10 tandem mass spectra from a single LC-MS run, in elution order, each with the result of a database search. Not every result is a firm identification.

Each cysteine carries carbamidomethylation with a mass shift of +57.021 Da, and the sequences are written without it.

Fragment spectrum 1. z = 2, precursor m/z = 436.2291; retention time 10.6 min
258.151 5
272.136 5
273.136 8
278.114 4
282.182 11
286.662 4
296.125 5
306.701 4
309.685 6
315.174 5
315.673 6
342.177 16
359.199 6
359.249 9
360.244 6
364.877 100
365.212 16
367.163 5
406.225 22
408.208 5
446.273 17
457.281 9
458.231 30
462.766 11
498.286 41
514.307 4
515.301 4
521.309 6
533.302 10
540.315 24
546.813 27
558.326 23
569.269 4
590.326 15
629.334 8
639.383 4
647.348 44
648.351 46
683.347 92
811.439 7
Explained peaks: none
Leading candidate: not identified

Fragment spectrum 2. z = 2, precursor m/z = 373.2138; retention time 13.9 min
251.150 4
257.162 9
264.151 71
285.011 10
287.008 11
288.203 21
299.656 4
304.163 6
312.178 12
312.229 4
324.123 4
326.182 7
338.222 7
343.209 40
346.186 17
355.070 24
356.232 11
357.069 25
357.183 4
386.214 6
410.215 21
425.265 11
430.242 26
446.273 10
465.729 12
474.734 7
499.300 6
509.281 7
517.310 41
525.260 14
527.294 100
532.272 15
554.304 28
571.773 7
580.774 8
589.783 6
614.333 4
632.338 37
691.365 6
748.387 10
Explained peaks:
- 288.203: y2 +LR
- 446.273: y4 +GT
- 517.310: y5 +A
- 632.338: y6 +D
- 499.300: y5-18
- 614.333: y6-18
Leading candidate: LDAGTLR (fairly high, 90%)
Probable second peptide in the scan: VVLETEAGHEIHR [z=4] - y2 312.178, b3 312.229, y3 425.265, y4 554.304, y5 691.365, y6 748.387

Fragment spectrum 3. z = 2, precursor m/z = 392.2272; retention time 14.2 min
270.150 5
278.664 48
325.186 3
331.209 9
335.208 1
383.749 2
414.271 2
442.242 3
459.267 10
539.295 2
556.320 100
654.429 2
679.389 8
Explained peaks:
- 331.209: y3 +VGR
- 459.267: y4 +Q
- 556.320: y5 +P
- 278.664: y5(2+)
- 335.208: y6(2+) +L
- 325.186: b3 +NLP
- 442.242: y4-17
- 539.295: y5-17
- 270.150: y5-17(2+)
Leading candidate: NLPQVGR (fairly high, 90%)

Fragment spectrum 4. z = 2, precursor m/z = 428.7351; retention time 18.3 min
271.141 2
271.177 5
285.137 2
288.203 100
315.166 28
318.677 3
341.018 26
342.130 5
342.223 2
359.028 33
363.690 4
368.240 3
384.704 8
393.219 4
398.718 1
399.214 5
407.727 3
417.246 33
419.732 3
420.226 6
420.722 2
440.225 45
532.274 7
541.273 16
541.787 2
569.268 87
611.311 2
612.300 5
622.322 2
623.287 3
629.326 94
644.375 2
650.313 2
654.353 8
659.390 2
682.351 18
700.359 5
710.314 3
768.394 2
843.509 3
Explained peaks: none
Leading candidate: not identified

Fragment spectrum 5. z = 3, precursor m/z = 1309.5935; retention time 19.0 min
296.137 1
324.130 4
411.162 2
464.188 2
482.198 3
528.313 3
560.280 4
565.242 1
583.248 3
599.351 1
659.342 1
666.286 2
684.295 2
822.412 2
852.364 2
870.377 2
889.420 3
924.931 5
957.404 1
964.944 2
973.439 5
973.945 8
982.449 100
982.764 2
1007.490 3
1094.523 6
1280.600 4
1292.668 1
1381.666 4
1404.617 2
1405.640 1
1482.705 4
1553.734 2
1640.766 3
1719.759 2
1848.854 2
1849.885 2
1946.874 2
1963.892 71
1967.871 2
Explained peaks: none
Leading candidate: not identified

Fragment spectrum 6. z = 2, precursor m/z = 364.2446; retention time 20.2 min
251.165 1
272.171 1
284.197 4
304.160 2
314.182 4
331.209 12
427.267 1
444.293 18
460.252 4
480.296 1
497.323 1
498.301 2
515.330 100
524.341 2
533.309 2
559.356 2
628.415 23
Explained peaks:
- 331.209: y3 +GVR
- 444.293: y4 +I
- 515.330: y5 +A
- 628.415: y6 +L
- 284.197: b3 +VLA
- 314.182: y3-17
- 427.267: y4-17
- 498.301: y5-17
Leading candidate: VLAIGVR (fairly high, 95%)

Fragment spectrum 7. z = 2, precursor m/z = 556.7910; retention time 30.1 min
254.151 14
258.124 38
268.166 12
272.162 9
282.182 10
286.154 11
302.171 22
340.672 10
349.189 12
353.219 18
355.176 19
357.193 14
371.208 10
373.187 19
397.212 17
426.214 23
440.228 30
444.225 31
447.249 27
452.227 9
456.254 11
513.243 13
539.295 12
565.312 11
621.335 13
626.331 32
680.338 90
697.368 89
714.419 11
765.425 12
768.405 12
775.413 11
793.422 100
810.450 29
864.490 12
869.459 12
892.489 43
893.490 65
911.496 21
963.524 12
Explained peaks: none
Leading candidate: no reliable match

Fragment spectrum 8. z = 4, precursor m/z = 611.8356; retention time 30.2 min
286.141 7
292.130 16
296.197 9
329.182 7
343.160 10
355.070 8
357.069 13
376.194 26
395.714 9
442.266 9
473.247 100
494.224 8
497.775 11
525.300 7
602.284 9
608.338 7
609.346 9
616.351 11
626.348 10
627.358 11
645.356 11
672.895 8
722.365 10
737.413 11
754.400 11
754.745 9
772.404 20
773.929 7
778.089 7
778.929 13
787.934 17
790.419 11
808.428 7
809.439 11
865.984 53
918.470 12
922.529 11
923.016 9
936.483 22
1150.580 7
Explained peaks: none
Leading candidate: no peptide assigned

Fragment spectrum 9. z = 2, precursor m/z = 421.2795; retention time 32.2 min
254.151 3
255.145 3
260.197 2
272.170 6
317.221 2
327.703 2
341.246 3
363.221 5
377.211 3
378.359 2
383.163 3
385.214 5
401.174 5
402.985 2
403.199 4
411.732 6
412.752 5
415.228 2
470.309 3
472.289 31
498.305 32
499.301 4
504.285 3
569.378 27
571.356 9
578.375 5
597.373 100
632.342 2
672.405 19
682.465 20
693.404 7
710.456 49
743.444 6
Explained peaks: none
Leading candidate: not identified

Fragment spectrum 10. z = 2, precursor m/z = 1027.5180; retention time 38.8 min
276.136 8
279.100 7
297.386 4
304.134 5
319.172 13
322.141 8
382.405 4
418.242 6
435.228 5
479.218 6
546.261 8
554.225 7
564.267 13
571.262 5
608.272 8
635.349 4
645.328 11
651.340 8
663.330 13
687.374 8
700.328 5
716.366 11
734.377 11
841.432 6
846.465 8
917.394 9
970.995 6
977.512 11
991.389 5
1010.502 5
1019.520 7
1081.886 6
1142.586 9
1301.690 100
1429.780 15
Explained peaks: none
Leading candidate: none found
Several fragments fit a peptide of similar m/z: TVYDFQPNLMSDLLVSGR [z=2] - y3 319.172, y4 418.242, y8 846.465, y9 977.512, y12 1301.690

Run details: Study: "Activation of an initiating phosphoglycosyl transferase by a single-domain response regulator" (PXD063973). Sample origin: Myxococcus xanthus DK 1622. Sample conditions: strain: DK1622 background; material: cells. The digesting enzyme was trypsin. The mass spectrometer used was Orbitrap Exploris 480, with HCD as the fragmentation method.